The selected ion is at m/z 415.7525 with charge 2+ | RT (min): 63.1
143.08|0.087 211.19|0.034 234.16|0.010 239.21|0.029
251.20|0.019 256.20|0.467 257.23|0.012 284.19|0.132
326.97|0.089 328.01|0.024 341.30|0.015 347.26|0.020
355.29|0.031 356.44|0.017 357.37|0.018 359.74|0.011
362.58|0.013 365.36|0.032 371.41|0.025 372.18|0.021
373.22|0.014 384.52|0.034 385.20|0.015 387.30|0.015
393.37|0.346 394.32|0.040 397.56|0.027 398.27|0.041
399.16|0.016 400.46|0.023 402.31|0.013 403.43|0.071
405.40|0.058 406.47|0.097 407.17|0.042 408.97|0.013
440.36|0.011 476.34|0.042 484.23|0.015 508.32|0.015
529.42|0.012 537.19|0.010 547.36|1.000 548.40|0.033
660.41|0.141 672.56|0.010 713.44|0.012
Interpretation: (+57.02)-LIAELSK
Assignment confidence: 85%
Modified residues: carbamidomethylation on the N-terminus | Molecular formula: C37H67N9O12 | Precursor error: -0.6 ppm | Explained intensity: 62% | Bonds covered: 3 of 6 | Protein: Pyridoxal 5'-phosphate synthase subunit PdxS (pdxS, P37527) | Taxon: Bacillus subtilis | Order taken from the database: E4-K7
Peak annotations:
143.08|0.087 [a1] 211.19|0.034 [unknown] 234.16|0.010 [unknown] 239.21|0.029 [unknown]
251.20|0.019 [unknown] 256.20|0.467 [a2] 257.23|0.012 [unknown] 284.19|0.132 [b2]
326.97|0.089 [unknown] 328.01|0.024 [unknown] 341.30|0.015 [unknown] 347.26|0.020 [unknown]
355.29|0.031 [b3] 356.44|0.017 [unknown] 357.37|0.018 [unknown] 359.74|0.011 [unknown]
362.58|0.013 [unknown] 365.36|0.032 [unknown] 371.41|0.025 [unknown] 372.18|0.021 [unknown]
373.22|0.014 [unknown] 384.52|0.034 [unknown] 385.20|0.015 [unknown] 387.30|0.015 [unknown]
393.37|0.346 [unknown] 394.32|0.040 [unknown] 397.56|0.027 [unknown] 398.27|0.041 [unknown]
399.16|0.016 [unknown] 400.46|0.023 [unknown] 402.31|0.013 [unknown] 403.43|0.071 [unknown]
405.40|0.058 [unknown] 406.47|0.097 [prec-H2O 2+] 407.17|0.042 [unknown] 408.97|0.013 [unknown]
440.36|0.011 [unknown] 476.34|0.042 [y4] 484.23|0.015 [unknown] 508.32|0.015 [unknown]
529.42|0.012 [unknown] 537.19|0.010 [unknown] 547.36|1.000 [y5] 548.40|0.033 [y5 isotope]
660.41|0.141 [y6] 672.56|0.010 [unknown] 713.44|0.012 [unknown]

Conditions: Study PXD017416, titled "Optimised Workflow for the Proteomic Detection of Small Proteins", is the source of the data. The sample was prepared from Bacillus subtilis subsp. subtilis str. 168. Sample details: strain: 168 trp+; material: cells; extract: Lys-C digest; method: LTQ Orbitrap Elite, CID. Which fragmentation method? CID. Fragment masses are of low resolution, good to about 0.5 m/z.